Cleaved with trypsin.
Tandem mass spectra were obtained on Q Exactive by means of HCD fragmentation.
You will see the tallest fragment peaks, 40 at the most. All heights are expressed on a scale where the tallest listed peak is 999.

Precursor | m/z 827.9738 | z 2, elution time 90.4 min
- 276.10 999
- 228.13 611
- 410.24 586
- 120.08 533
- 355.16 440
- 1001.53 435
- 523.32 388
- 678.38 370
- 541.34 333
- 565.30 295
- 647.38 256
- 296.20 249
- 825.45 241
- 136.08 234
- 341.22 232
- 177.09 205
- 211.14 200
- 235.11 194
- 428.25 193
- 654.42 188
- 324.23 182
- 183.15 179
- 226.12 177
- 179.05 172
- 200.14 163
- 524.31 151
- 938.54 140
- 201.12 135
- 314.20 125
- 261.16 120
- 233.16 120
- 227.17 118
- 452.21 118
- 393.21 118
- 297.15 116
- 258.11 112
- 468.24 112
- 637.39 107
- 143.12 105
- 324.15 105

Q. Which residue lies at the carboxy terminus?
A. Alanine (A)

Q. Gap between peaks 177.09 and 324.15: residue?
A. That is a gap of 147.06, so it matches phenylalanine (F) (residue mass 147.07).

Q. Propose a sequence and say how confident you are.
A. {"LNISIIPQEPILFSA": "99%"}

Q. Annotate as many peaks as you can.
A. y2 177.09, y3 324.15, y6 647.38, y9 1001.53, b2 228.13, b3 341.22, b4 428.25, b5 541.34, b6 654.42, b4-H2O 410.24, b5-H2O 523.32, b5-NH3 524.31, b6-NH3 637.39, a2 200.14, int IP-CO 183.15, int IS 201.12, int IP 211.14, int PQ 226.12, int II 227.17, int LF-CO 233.16, int FS 235.11, int QE 258.11, int LF 261.16, int ISI-H2O 296.20, int ISI 314.20, int IIP 324.23, int PQE 355.16, int PQEPI 565.30, int PQEPIL 678.38, imm F 120.08

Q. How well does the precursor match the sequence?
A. By calculation the m/z is 827.9744, which means an error of -0.7 ppm.

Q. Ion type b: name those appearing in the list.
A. b2, b3, b4, b5 and b6.